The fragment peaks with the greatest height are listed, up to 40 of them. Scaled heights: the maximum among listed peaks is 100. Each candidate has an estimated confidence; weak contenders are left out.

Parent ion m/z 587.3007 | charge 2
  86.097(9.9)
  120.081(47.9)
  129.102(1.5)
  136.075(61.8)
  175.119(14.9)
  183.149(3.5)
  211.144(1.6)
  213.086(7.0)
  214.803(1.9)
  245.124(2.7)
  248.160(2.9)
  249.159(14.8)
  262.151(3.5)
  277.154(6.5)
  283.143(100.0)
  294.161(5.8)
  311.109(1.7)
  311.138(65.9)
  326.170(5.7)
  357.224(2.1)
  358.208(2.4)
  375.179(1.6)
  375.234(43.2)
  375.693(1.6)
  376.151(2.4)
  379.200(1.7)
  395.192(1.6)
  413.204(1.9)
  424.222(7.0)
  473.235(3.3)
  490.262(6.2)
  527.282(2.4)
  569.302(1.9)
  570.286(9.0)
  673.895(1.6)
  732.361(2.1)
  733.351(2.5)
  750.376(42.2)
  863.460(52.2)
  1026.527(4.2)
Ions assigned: {"a2": 283.14, "b2": 311.14, "imm. Y": 136.08, "y7": 863.46, "imm. F": 120.08, "y3": 375.23, "y6": 750.38, "y1": 175.12, "internal YL-28": 249.16, "imm. L/I": 86.10, "y5-17": 570.29, "b3": 424.22, "internal PD": 213.09, "internal YL": 277.15, "y4": 490.26, "y5^2+": 294.16, "internal PDI": 326.17, "y8": 1026.53, "y2": 262.15, "y4-17": 473.24, "y2-17": 245.12, "y6-17": 733.35, "internal YPD": 376.15, "y3-17": 358.21, "y3-18": 357.22, "y6-18": 732.36, "y5-18": 569.30, "internal PDIS": 413.20, "y6^2+": 375.69}
First choice: FYLYPDISR
Match confidence: 50%
Other contenders: FYLYPDLSR (50%)
I/L variants: identical fragment masses.
Neutral mass: 1172.587 Da

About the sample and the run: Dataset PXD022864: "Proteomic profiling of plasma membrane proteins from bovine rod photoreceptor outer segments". Species in the dataset: Bos taurus and Mus musculus. Conditions of this sample: material: retina serial section; section number: 5. Digested with trypsin. Acquired on Q Exactive HF with HCD.